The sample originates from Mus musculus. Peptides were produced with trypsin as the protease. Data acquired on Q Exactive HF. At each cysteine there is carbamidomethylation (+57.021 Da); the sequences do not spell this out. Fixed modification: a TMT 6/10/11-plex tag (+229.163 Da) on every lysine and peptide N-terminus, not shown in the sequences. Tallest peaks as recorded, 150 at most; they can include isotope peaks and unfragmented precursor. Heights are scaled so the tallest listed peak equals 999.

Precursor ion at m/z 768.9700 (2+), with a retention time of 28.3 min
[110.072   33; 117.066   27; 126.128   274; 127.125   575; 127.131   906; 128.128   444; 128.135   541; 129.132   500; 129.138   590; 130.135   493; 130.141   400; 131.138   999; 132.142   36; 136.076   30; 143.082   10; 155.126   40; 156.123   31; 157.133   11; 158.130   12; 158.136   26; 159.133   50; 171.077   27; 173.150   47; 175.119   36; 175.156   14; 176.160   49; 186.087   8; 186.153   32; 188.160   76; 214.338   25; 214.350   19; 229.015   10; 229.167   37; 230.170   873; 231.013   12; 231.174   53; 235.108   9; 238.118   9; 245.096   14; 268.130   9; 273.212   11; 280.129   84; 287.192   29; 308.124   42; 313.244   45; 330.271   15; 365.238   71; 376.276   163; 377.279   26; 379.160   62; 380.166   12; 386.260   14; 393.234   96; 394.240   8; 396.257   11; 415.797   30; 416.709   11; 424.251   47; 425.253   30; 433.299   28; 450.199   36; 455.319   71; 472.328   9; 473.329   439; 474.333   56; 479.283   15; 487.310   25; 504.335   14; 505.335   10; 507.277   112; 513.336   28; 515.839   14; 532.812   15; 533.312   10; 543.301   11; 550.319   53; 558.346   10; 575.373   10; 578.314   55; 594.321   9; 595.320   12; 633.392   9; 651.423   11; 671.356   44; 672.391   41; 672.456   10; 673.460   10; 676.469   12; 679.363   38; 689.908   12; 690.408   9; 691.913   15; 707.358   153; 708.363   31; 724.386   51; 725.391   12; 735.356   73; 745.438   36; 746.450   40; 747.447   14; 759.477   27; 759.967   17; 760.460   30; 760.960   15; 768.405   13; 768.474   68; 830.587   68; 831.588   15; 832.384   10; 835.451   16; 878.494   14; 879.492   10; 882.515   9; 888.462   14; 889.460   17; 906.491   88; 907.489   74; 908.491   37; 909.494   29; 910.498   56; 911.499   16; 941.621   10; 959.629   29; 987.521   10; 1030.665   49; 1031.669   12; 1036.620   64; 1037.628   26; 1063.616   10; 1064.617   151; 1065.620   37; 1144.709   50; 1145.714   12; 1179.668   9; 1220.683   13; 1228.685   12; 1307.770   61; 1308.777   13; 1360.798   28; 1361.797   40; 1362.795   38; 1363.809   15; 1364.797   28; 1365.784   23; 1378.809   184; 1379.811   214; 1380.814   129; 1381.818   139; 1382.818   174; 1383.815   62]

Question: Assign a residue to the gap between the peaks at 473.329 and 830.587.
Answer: The interval measures 357.258 and matches lysine (K) with a TMT 6/10/11-plex tag, residue mass 357.258.

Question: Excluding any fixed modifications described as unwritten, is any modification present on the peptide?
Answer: No, there is none to report.

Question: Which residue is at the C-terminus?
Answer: Residue: lysine (K).

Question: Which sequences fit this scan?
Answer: YNAEKPK (confidence 0.90)

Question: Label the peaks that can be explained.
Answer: 131.138 [reporter]; 127.131 [reporter]; 230.170 [intact tag]; 129.138 [reporter]; 127.125 [reporter]; 128.135 [reporter]; 129.132 [reporter]; 130.135 [reporter]; 128.128 [reporter]; 473.329 [y2]; 130.141 [reporter]; 126.128 [reporter]; 376.276 [y1]; 707.358 [b4]; 1064.617 [b5]; 507.277 [b2]; 393.234 [b1]; 455.319 [y2-H2O]; 365.238 [a1]; 830.587 [y3]; 1036.620 [a5]; 474.333 [y2 isotope]; 578.314 [b3]; 550.319 [a3]; 231.174 [intact tag isotope]; 1144.709 [y6]; 1030.665 [y5]; 672.391 [internal NAEK]; 679.363 [a4]; 1065.620 [b5 isotope]; 132.142 [reporter isotope]; 708.363 [b4 isotope]; 760.460 [parent-NH3²⁺]; 136.076 [imm Y]; 959.629 [y4]; 377.279 [y1 isotope]; 1037.628 [a5 isotope]; 759.967 [parent-H2O²⁺]; 479.283 [a2]; 532.812 [b5²⁺]; 760.960 [parent-NH3²⁺ isotope]; 831.588 [y3 isotope]; 515.839 [y5²⁺]; 1031.669 [y5 isotope]; 1145.714 [y6 isotope]; 941.621 [y4-H2O]; 533.312 [b5²⁺ isotope]; 558.346 [internal AEK]; 394.240 [b1 isotope]

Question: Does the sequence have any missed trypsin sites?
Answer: No missed cleavages.

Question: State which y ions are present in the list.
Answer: y1, y2, y3, y4, y5 and y6.

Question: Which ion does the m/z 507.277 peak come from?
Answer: Assignment for m/z 507.277: b2, i.e. the first 2 residues (YN), charge 1+.

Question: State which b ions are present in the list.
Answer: b1, b2, b3, b4 and b5.